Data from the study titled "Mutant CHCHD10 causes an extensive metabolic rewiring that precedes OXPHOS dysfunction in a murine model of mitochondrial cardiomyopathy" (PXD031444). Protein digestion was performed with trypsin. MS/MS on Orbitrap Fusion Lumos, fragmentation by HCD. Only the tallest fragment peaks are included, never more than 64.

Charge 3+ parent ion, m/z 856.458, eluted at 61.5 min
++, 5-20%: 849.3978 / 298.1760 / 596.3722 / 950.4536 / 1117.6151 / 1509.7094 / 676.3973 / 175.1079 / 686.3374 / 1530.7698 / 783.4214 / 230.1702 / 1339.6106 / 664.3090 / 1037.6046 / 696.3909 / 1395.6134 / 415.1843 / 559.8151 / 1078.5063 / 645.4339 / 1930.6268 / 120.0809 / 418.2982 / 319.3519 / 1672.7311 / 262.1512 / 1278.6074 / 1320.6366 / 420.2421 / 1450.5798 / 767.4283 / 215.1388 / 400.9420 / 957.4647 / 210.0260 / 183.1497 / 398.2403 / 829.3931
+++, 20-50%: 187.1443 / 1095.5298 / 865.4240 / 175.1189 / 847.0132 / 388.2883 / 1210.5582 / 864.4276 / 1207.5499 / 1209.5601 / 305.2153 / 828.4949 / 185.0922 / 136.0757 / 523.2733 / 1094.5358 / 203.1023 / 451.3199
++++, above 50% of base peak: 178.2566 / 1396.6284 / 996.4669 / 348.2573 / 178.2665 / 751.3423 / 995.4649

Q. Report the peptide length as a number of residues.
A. Number of residues: 19.

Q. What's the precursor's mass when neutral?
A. It comes to 2566.352 Da, via (m/z − 1.00728) × 3.

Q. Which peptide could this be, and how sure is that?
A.
1. TLGGEK(tmtpro)FPLIEQTYYPNHR	near certain, 99%

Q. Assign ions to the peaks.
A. 120.0809: Imm-F, 136.0757: Imm-Y, 175.1189: y1+, 187.1443: a2+, 215.1388: b2+, 305.2153: intact tag, 523.2733: y4+, 686.3374: y5+, 849.3978: y6+, 950.4536: y7+, 1037.6046: b7+, 1078.5063: y8+, 1117.6151: b8-NH3+, 1207.5499: y9+, 1320.6366: y10+, 1530.7698: y12+

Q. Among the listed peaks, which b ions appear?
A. b2 and b7.

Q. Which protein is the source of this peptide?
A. Synapsin-2 (Syn2, Q64332), residues 239 to 257.

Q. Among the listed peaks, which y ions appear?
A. y1, y4, y5, y6, y7, y8, y9, y10 and y12.

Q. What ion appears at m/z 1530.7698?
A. m/z 1530.7698 is labelled y12+, which refers to the last 12 residues (PLIEQTYYPNHR), charge 1+.